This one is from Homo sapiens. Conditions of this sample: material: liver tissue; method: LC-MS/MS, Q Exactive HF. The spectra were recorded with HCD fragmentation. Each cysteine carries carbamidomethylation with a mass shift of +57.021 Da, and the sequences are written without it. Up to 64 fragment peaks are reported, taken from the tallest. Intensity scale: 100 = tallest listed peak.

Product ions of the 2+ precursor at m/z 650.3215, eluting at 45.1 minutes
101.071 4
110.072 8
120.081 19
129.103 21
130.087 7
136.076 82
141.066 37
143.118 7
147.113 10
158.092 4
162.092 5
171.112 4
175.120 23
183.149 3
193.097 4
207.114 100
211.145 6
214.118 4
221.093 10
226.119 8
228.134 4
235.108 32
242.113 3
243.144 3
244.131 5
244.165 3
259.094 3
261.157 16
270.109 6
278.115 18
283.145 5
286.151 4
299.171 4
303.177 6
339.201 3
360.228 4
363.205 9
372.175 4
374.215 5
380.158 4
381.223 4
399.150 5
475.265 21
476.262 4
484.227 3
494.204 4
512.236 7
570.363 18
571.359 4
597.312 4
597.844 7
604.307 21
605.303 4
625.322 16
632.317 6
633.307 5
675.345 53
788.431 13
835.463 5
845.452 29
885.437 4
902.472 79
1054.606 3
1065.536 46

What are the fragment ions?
{"immonium Q": 101.07, "immonium F": 120.08, "immonium Y": 136.08, "int(GL-CO)": 143.12, "y1-NH3": 158.09, "int(GL)": 171.11, "y1": 175.12, "int(YG-CO)": 193.10, "a2": 207.11, "int(YG)": 221.09, "int(GGL)": 228.13, "b2": 235.11, "int(YGG)": 278.12, "y2-NH3": 286.15, "int(GGLA)": 299.17, "y2": 303.18, "y3": 374.22, "b3-H2O": 380.16, "y4": 475.27, "b5-H2O": 494.20, "y5": 604.31, "y6": 675.35, "y7": 788.43, "y8": 845.45, "y9": 902.47, "y10": 1065.54}

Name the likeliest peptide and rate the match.
SFYGGLAETAQR
P(correct): 0.99
Alternative assignments: none

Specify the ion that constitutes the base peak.
That peak, m/z 207.114, is a2: the first 2 residues (SF), charge 1+, minus CO.